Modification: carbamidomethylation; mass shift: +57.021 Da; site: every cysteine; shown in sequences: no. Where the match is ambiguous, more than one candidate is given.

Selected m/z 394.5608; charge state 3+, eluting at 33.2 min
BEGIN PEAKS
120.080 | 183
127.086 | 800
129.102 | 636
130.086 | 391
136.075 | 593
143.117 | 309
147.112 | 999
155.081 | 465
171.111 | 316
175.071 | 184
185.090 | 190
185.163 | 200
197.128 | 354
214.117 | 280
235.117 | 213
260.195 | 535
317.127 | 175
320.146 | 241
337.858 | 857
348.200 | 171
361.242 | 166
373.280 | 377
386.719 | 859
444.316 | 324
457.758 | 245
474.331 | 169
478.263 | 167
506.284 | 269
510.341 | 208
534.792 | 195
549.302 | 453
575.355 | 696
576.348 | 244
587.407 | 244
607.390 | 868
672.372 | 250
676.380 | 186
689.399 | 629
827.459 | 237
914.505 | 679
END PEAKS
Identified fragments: y1-H2O 129.102 | y1-NH3 130.086 | immonium Y 136.075 | a2 143.117 | y1 147.112 | b2 171.111 | y2 260.195 | y9+++ 337.858 | int. PHL 348.200 | y3 373.280 | y8++ 457.758 | y9++ 506.284 | y4 510.341 | y10++ 534.792 | y5 607.390 | y8 914.505
Plausible peptides:
1. IGPSGYPHLLK | almost certain, 99%
Modified residues: none
Chemical formula: C56H88N14O14
Share of listed intensity explained: 49%
Species: Caenorhabditis elegans
Precursor neutral mass: 1180.661 Da
Order taken from the database: S4-Y6

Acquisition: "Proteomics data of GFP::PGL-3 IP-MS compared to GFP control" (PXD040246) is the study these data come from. The biological material was derived from Caenorhabditis elegans. The sample: material: embryos; treatment: heat stress (26 °C); extract: GFP-Trap immunoprecipitation. Digestion of the proteins employed trypsin. Instrument: Orbitrap Exploris 480 (fragmentation by HCD).